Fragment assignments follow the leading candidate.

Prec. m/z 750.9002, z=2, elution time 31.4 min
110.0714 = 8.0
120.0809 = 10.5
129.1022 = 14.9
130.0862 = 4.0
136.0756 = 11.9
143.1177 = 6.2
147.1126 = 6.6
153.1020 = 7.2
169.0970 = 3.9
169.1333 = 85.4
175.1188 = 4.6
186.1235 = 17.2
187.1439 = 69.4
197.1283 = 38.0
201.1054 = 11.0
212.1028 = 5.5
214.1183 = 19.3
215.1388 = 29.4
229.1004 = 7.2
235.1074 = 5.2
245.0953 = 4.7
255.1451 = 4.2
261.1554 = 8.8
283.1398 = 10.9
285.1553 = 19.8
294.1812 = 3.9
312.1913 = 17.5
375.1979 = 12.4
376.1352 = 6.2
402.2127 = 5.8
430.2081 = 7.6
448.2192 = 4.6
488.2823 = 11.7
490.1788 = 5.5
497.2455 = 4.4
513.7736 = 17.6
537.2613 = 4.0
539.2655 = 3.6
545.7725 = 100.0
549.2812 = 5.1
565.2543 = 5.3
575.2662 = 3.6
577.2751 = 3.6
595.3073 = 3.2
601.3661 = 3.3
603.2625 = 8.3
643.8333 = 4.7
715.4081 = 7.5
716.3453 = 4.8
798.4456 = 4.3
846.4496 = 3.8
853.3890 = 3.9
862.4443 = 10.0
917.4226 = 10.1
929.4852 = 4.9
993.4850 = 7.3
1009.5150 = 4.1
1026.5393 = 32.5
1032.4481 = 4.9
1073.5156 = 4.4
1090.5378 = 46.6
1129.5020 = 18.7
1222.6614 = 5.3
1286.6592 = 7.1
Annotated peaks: 147.1126 = y1+ +K, 261.1554 = y3+ +GG, 375.1979 = y4+ +N, 488.2823 = y5+ +I, 601.3661 = y6+ +I, 715.4081 = y7+ +N, 862.4443 = y8+ +M[Oxidation], 993.4850 = y9+ +M, 497.2455 = y9++, 1090.5378 = y10+ +P, 545.7725 = y10++, 595.3073 = y11++ +V, 1286.6592 = y12+ +P, 643.8333 = y12++, 215.1388 = b2+ +TL, 312.1913 = b3+ +P, 129.1022 = y1-H2O+, 130.0862 = y1-NH3+, 186.1235 = y2-H2O+, 798.4456 = y8-CH4SO+, 929.4852 = y9-CH4SO+, 1026.5393 = y10-CH4SO+, 1073.5156 = y10-NH3+, 513.7736 = y10-CH4SO++, 537.2613 = y10-NH3++, 1222.6614 = y12-CH4SO+, 197.1283 = b2-H2O+, 294.1812 = b3-H2O+, 187.1439 = a2+, 201.1054 = int PM-CO, 229.1004 = int PM, 285.1553 = int ING, 376.1352 = int PMM[Oxidation], 490.1788 = int PMM[Oxidation]N, 603.2625 = int PMM[Oxidation]NI, 716.3453 = int PMM[Oxidation]NII
Sequence: TLPVPMM[Oxidation]NIINGGK, probability 75%; else TLPVPM[Oxidation]MNIINGGK, probability 20%
Source protein: Enolase (eno, A3DBQ5)
Taxon: Acetivibrio thermocellus

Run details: Experimental condition: organism: SEM1b microbial consortium (Ruminiclostridium thermocellum, Coprothermobacter proteolyticus, Methanothermobacter thermautotrophicus and others); material: cells from culture; medium: spruce cellulose medium; time: 13 h. Protease for the digest: trypsin. The mass spectrometer used was Q Exactive, with HCD as the fragmentation method.